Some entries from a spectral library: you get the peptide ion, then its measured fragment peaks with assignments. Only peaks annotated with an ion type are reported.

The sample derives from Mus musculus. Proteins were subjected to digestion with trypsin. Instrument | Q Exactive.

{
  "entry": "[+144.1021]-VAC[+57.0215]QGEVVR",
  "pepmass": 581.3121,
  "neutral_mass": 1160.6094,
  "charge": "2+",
  "peaks": [[101.071, 4, "imm Q"], [112.087, 4, "imm R-NH3"], [133.043, 5, "imm C(cam)"], [145.108, 53, "cleaved tag"], [158.092, 12, "y1-NH3+"], [175.119, 67, "y1+"], [187.071, 3, "internal-GE"], [216.182, 17, "a1+"], [232.075, 5, "internal-AC[+57.0215]"], [244.178, 15, "b1+"], [257.161, 15, "y2-NH3+"], [274.187, 7, "y2+"], [286.139, 6, "internal-GEV"], [289.097, 9, "internal-C[+57.0215]Q"], [315.130, 8, "internal-QGE"], [315.216, 6, "b2+"], [346.118, 3, "internal-C[+57.0215]QG"], [356.230, 3, "y3-NH3+"], [373.255, 17, "y3+"], [414.198, 3, "internal-QGEV"], [447.251, 6, "a3+"], [475.160, 7, "internal-C[+57.0215]QGE"], [475.244, 9, "b3+"], [502.298, 3, "y4+"], [559.320, 17, "y5+"], [603.305, 6, "b4+"], [660.326, 11, "b5+"], [669.370, 3, "y6-H2O+"], [670.352, 8, "y6-NH3+"], [687.379, 13, "y6+"], [761.373, 7, "a6+"], [789.369, 24, "b6+"], [830.383, 3, "y7-NH3+"], [847.409, 29, "y7+"], [888.441, 7, "b7+"], [901.420, 3, "y8-NH3+"], [918.447, 100, "y8+"]]
}
Assignment confidence: 0.99

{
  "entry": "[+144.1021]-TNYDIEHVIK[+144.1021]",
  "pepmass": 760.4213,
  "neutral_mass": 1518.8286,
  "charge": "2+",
  "peaks": [[110.071, 27, "imm H"], [136.076, 5, "imm Y"], [145.109, 33, "cleaved tag"], [209.140, 4, "internal-HV-CO"], [218.161, 20, "a1+"], [237.135, 5, "internal-HV"], [246.157, 16, "b1+"], [249.098, 3, "internal-EH-H2O"], [267.108, 9, "internal-EH"], [274.188, 2, "y1-NH3+"], [278.113, 4, "internal-NY"], [291.215, 100, "y1+"], [332.207, 6, "a2+"], [360.200, 13, "b2+"], [366.177, 8, "internal-EHV"], [380.191, 7, "internal-IEH"], [393.140, 3, "internal-NYD"], [404.299, 71, "y2+"], [479.262, 3, "internal-IEHV"], [495.221, 4, "internal-DIEH"], [495.268, 14, "a3+"], [503.367, 21, "y3+"], [509.242, 6, "b7++"], [523.263, 13, "b3+"], [620.278, 3, "b4-H2O+"], [621.270, 3, "b4-NH3+"], [638.290, 69, "b4+"], [640.426, 20, "y4+"], [723.376, 4, "a5+"], [751.375, 17, "b5+"], [751.460, 3, "y5-H2O+"], [769.469, 8, "y5+"], [852.420, 4, "a6+"], [862.405, 4, "b6-H2O+"], [880.416, 34, "b6+"], [882.553, 7, "y6+"], [989.486, 5, "a7+"], [997.578, 4, "y7+"], [1017.473, 8, "b7+"], [1088.555, 2, "a8+"], [1116.544, 3, "b8+"]]
}
Assignment confidence: 0.99

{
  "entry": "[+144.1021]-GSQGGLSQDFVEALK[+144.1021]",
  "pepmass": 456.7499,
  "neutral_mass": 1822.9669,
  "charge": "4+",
  "peaks": [[101.071, 4, "imm Q"], [102.055, 7, "imm E"], [120.081, 74, "imm F"], [145.108, 20, "cleaved tag"], [183.112, 6, "internal-LS-H2O"], [201.123, 6, "internal-LS"], [216.097, 10, "internal-SQ"], [235.108, 5, "internal-DF-CO"], [244.093, 8, "internal-QD"], [263.102, 4, "internal-DF"], [289.162, 7, "b2+"], [291.214, 100, "y1+"], [331.125, 11, "internal-SQD"], [404.298, 40, "y2+"], [417.221, 10, "b3+"], [474.243, 16, "b4+"], [475.336, 20, "y3+"], [503.270, 4, "a5+"], [514.239, 5, "b5-NH3+"], [531.264, 49, "b5+"], [586.368, 8, "y4-H2O+"], [604.378, 21, "y4+"], [616.352, 8, "a6+"], [644.348, 21, "b6+"], [703.447, 4, "y5+"], [713.369, 6, "b7-H2O+"], [731.386, 4, "b7+"], [974.465, 24, "b9+"], [1121.537, 4, "b10+"]]
}
Assignment confidence: 0.99

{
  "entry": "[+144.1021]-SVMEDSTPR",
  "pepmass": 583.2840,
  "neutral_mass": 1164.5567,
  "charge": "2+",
  "peaks": [[104.053, 12, "imm M"], [112.087, 9, "imm R-NH3"], [145.108, 75, "cleaved tag"], [158.092, 28, "y1-NH3+"], [175.119, 85, "y1+"], [204.146, 35, "a1+"], [232.141, 99, "b1+"], [255.145, 84, "y2-NH3+"], [272.171, 38, "y2+"], [303.214, 14, "a2+"], [331.210, 40, "b2+"], [373.219, 8, "y3+"], [376.116, 7, "internal-MED"], [434.257, 10, "a3+"], [442.240, 10, "y4-H2O+"], [460.251, 100, "y4+"], [462.251, 15, "b3+"], [575.277, 25, "y5+"], [591.291, 20, "b4+"], [704.320, 24, "y6+"], [706.320, 34, "b5+"], [793.354, 9, "b6+"], [835.361, 48, "y7+"], [934.430, 41, "y8+"]]
}
Assignment confidence: 0.99